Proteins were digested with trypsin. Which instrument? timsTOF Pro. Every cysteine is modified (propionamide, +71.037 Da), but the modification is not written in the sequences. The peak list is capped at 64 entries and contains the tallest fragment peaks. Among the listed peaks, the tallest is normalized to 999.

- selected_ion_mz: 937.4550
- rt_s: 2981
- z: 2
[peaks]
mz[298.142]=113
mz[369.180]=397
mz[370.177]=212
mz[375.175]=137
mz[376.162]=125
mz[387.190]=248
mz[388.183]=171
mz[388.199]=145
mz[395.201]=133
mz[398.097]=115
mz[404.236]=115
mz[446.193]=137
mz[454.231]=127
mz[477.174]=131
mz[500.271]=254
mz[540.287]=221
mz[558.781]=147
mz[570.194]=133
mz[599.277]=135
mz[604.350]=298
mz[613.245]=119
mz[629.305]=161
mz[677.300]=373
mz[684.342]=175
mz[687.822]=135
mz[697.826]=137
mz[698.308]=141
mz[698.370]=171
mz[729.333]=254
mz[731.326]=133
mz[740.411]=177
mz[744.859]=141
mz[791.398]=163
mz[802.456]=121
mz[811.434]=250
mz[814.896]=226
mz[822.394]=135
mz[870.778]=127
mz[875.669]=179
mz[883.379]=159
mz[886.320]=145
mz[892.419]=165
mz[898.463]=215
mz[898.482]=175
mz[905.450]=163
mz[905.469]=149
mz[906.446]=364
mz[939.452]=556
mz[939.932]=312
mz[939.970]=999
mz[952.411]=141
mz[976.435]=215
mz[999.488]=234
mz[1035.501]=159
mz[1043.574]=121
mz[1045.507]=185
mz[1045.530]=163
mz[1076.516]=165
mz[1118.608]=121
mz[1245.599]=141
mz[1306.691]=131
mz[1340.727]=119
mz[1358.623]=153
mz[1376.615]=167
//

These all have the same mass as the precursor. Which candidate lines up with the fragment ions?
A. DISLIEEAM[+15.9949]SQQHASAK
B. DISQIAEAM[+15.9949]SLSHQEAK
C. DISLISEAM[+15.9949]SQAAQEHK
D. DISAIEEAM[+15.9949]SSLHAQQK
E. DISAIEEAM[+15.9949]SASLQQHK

The peptide is DISAIEEAM[+15.9949]SASLQQHK (E). Tally of matched b and y ions: 0 for A, 0 for B, 0 for C, 10 for D and 12 for E.

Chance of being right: 99%
Assigned peaks:
540.287	y4+
740.411	y6+ +SL
811.434	y7+ +A
898.482	y8+ +S
1045.507	y9+ +M[+15.9949]
558.781	y10++ +A
1245.599	y11+ +E
687.822	y12++ +E
387.190	b4+
500.271	b5+ +I
629.305	b6+ +E
976.435	b9+ +EAM[+15.9949]
395.201	y3-NH3+
814.896	y15-NH3++
298.142	b3-H2O+
369.180	b4-H2O+
905.450	p-CH4SO++